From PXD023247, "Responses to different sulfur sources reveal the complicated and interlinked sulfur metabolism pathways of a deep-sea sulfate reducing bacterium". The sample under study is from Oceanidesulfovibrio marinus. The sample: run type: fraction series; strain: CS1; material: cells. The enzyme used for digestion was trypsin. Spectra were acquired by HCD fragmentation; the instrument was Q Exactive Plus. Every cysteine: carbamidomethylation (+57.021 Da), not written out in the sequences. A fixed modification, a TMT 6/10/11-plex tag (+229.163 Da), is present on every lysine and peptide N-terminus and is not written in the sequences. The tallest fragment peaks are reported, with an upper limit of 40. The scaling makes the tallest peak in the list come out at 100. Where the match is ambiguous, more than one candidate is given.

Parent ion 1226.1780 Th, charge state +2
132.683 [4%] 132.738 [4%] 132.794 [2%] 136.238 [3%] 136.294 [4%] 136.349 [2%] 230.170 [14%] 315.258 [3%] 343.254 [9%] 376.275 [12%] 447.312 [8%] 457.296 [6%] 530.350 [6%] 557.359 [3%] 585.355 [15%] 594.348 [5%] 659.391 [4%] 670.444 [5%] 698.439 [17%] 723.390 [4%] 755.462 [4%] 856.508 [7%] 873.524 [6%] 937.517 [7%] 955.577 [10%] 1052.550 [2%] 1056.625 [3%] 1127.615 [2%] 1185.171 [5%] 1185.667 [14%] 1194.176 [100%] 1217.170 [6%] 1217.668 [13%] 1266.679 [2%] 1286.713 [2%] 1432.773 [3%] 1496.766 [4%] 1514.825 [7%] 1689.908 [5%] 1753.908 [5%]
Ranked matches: {"LNQIGTVTETLDTIEM[+15.9949]AK": "confident, 99%"}
Calculated monoisotopic mass: 2450.3344 Da
Mass error: +2.9 ppm
Bonds covered: 16 of 17
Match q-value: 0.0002
Precursor neutral mass: 2450.341 Da
Residues whose order the peaks leave open: T13-I14
Annotation: 376.275 (y1), 447.312 (y2), 594.348 (y3), 723.390 (y4), 937.517 (y6), 1052.550 (y7), 1266.679 (y9), 1496.766 (y11), 1753.908 (y14), 343.254 (b1), 457.296 (b2), 585.355 (b3), 698.439 (b4), 755.462 (b5), 856.508 (b6), 955.577 (b7), 1056.625 (b8), 1185.667 (b9), 1286.713 (b10), 1514.825 (b12), 530.350 (y3-CH4SO), 659.391 (y4-CH4SO), 873.524 (y6-CH4SO), 1432.773 (y11-CH4SO), 1689.908 (y14-CH4SO), 315.258 (a1), 557.359 (a3), 670.444 (a4), 1194.176 (precursor-CH4SO^2), 1217.170 (precursor-H2O^2), 1217.668 (precursor-NH3^2), 230.170 (tag ion)